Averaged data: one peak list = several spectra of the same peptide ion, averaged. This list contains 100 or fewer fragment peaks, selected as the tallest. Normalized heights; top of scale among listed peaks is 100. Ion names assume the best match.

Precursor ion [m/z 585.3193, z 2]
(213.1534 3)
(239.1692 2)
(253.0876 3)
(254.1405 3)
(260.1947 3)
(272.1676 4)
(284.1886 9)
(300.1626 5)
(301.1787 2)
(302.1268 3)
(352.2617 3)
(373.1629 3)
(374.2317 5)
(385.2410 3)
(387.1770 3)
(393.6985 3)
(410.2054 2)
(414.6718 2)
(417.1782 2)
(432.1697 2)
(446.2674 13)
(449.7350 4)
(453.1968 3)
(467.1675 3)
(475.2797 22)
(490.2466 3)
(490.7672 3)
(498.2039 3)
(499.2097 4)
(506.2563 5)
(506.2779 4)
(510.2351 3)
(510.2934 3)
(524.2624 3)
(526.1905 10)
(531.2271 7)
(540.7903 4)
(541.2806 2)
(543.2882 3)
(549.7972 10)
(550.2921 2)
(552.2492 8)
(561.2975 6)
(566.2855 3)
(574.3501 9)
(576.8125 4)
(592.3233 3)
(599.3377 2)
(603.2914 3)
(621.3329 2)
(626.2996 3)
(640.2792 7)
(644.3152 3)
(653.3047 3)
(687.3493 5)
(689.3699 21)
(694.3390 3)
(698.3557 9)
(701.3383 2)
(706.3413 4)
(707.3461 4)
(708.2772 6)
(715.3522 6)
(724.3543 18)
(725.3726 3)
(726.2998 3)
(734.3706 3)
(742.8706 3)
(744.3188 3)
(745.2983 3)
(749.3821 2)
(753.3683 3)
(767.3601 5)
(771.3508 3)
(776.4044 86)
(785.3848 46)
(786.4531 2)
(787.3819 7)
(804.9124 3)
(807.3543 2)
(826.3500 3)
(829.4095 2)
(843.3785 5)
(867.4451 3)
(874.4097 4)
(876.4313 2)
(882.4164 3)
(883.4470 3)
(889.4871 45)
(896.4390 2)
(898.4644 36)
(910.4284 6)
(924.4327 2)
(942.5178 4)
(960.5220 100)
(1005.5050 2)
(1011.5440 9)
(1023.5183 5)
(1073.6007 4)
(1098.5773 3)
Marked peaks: y2 +LK at 260.19 | y3 +W at 446.27 | y4 +D at 561.30 | y5 +H at 698.36 | y6 +S at 785.38 | y7 +L at 898.46 | y7(2+) at 449.74 | y8 +L at 1011.54 | y8(2+) at 506.28 | y9 +S at 1098.58 | y9(2+) at 549.80 | b4 at 385.24 | b7 +SHD at 724.35 | b8 +W at 910.43 | b9 +L at 1023.52 | y4-H2O at 543.29 | y6-H2O at 767.36 | y9-H2O(2+) at 540.79 | y9-NH3(2+) at 541.28 | b3-H2O at 254.14 | b7-H2O at 706.34 | b9-H2O at 1005.51 | prec-NH3(2+) at 576.81 | int(LSHD) at 453.20 | int(SHDW) at 526.19 | int(HDWL) at 552.25 | y9(2+)+i at 550.29
Sequences that fit:
1) ASLLSHDWLK	99%
Elemental formula: C54H84N14O15

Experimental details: Sample species: Zea mays. How were the ions fragmented? By CID.